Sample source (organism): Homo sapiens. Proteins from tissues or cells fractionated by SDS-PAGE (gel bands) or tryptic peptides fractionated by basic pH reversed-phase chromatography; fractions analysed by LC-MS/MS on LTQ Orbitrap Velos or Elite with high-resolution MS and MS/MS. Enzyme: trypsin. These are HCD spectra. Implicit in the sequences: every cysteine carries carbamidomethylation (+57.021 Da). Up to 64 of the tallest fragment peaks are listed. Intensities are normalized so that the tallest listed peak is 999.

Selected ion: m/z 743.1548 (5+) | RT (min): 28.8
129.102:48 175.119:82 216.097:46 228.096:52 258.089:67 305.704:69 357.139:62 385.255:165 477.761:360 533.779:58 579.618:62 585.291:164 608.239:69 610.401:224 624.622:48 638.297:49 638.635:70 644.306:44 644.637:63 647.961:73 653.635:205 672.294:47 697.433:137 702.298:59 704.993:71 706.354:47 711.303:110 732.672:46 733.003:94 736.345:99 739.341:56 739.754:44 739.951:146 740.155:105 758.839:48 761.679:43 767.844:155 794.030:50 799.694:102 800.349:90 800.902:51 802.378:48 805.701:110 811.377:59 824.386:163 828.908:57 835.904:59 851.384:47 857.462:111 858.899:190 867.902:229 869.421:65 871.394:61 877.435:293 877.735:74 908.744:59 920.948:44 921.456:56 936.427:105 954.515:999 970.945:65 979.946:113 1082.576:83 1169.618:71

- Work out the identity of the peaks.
  y1 = 175.12, y3 = 385.26, y5 = 610.40, y5 2+ = 305.70, y6 = 697.43, y7 = 857.46, y8 = 954.52, y8 2+ = 477.76, y9 = 1082.58, y12 2+ = 706.35, y15 2+ = 828.91, y16 2+ = 877.44, y16 3+ = 585.29, y17 2+ = 920.95, b2 = 228.10, b3 = 357.14, b5 = 608.24, b13 2+ = 711.30, b14 2+ = 767.84, b15 2+ = 824.39, b16 2+ = 867.90, b17 2+ = 936.43, b17 3+ = 624.62, b18 2+ = 979.95, b18 3+ = 653.64, b20 3+ = 704.99, b23 3+ = 805.70, b13-H2O 2+ = 702.30, b14-H2O 2+ = 758.84, b16-H2O 2+ = 858.90, b18-H2O 2+ = 970.95, precursor-NH3 5+ = 739.75, int QS = 216.10, int PC = 258.09, precursor-NH3 5+ M+1 = 739.95, precursor-NH3 5+ M+2 = 740.16, y17 2+ M+1 = 921.46

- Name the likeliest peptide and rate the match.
  (ac)-ANENHGSPREEASLLSHSPGTSNQSQPCSPKPIR, 99%

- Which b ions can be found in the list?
  b2, b3, b5, b13, b14, b15, b16, b17, b18, b20 and b23.

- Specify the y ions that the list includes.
  y1, y3, y5, y6, y7, y8, y9, y12, y15, y16 and y17.

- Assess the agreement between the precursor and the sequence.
  Theory gives m/z 743.1564; the error is then -2.1 ppm.

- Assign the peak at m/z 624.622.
  The peak at m/z 624.622 comes from b17 3+, that is, the first 17 residues (ANENHGSPREEASLLSH), charge 3+.